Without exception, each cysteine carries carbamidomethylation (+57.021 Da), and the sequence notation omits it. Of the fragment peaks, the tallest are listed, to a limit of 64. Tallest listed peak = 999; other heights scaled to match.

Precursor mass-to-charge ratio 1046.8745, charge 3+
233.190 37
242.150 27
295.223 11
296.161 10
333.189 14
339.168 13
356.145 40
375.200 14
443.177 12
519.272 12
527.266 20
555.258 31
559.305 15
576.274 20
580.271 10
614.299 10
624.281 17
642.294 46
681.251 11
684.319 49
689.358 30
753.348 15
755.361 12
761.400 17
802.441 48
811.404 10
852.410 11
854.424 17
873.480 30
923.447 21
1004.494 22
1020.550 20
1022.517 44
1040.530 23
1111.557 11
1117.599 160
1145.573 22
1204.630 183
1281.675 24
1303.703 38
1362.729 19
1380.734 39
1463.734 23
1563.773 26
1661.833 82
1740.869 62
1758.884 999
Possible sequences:
1. VAPEESLQSVLQVPPTCVSPFALINESAR, 0.99
Molecular formula: C138H224N36O45S | Explained intensity: 88% | Bond coverage: 15 of 28 | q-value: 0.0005 | Precursor neutral mass: 3137.602 Da | Stretches of unproven order: V1-Q8, S9-V10, L11-Q12, P15-T16, N25-E26, S27-R29
Peaks accounted for:
242.150 LQ internal
296.161 PPT internal
333.189 y3
356.145 PEE internal
443.177 PEES internal
555.258 PPTCV internal
559.305 y10(2+)
576.274 y5
642.294 PPTCVS internal
684.319 PEESLQ internal
689.358 y6
802.441 y7
854.424 b8
873.480 y8
923.447 b9-H2O
1020.550 y9
1022.517 b10-H2O
1040.530 b10
1117.599 y10
1204.630 y11
1281.675 b12
1303.703 y12
1362.729 b13-H2O
1380.734 b13
1463.734 y13
1661.833 y15
1740.869 y16-H2O
1758.884 y16

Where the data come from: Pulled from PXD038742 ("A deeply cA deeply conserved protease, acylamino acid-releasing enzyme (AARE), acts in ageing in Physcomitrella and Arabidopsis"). The sample: organism: Physcomitrella patens. Proteins were digested with trypsin. Recorded on Q Exactive.